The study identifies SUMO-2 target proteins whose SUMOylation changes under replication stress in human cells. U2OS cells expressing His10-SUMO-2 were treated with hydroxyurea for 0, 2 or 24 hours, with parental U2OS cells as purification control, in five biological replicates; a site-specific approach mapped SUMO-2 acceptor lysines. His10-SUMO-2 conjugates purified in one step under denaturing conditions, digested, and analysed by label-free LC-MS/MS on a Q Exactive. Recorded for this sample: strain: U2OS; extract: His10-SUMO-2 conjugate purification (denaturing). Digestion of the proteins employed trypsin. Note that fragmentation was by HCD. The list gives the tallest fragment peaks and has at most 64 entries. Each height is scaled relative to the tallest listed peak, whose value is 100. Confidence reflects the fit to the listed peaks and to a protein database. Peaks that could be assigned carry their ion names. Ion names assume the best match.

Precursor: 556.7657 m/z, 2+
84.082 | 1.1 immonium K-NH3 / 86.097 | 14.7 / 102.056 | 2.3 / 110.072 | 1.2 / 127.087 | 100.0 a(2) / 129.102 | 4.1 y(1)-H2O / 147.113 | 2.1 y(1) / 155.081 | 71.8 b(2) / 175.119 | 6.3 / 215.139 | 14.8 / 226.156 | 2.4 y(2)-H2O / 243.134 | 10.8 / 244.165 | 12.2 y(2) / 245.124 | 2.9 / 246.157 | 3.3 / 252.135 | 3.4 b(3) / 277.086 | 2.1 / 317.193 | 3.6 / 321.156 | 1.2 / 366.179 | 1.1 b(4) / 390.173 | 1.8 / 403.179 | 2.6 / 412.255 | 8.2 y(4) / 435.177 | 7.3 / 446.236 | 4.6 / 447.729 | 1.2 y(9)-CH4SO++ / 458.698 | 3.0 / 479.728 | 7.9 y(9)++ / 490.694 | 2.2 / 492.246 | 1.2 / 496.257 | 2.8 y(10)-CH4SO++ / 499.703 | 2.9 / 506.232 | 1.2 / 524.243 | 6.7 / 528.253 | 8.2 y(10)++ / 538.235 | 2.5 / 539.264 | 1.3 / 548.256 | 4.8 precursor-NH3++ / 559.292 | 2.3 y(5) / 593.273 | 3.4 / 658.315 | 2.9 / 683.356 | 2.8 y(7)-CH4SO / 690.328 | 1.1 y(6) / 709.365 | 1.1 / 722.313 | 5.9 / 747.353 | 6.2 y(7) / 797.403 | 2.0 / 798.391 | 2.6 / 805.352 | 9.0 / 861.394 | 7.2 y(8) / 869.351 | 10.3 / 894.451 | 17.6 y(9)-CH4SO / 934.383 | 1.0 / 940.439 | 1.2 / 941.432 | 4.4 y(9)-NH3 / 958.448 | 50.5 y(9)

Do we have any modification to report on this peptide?
Yes, the peptide is modified: oxidation on M7.

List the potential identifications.
- GPPNGMM[Oxidation]PAPK (prob. 95%)
- GPPNGM[Oxidation]MPAPK (prob. 5%)
The site of the modification is ambiguous.

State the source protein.
E3 SUMO-protein ligase CBX4 (CBX4, O00257), residues 228 to 238.